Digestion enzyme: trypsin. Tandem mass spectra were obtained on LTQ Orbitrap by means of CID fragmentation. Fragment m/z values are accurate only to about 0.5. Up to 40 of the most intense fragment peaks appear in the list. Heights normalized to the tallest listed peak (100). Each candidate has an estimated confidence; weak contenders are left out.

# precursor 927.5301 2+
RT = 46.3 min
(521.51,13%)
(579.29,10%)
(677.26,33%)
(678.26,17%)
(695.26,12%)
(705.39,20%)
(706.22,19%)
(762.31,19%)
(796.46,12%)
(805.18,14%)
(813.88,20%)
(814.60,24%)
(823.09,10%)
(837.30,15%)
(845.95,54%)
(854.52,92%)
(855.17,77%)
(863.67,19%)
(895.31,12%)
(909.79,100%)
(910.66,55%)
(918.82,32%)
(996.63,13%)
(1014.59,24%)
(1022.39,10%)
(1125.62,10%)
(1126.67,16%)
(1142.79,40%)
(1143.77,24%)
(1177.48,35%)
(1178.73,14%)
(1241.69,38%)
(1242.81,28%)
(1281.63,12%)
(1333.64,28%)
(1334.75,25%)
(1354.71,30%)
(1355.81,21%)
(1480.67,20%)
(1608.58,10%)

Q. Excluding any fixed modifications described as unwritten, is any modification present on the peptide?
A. The answer is no.

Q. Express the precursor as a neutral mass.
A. Neutral mass = 2 × (m/z − 1.00728) = 1853.046 Da.

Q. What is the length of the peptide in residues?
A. Its length is 17 residues.

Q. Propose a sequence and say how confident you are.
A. {"NNGTLLVQSLHGVFKVK": "confident, 99%"}

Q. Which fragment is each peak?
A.
521.51  y4
677.26  y6
678.26  y6 13C
695.26  b7-NH3
796.46  y7-H2O
814.60  y7
854.52  b16^2+
918.82  parent-H2O^2+
1014.59  y9
1022.39  b10-H2O
1125.62  y10-NH3
1142.79  y10
1143.77  y10 13C
1177.48  b11
1241.69  y11
1242.81  y11 13C
1333.64  b13
1334.75  b13 13C
1354.71  y12
1355.81  y12 13C
1480.67  b14

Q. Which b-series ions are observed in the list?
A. b11, b13, b14 and b16.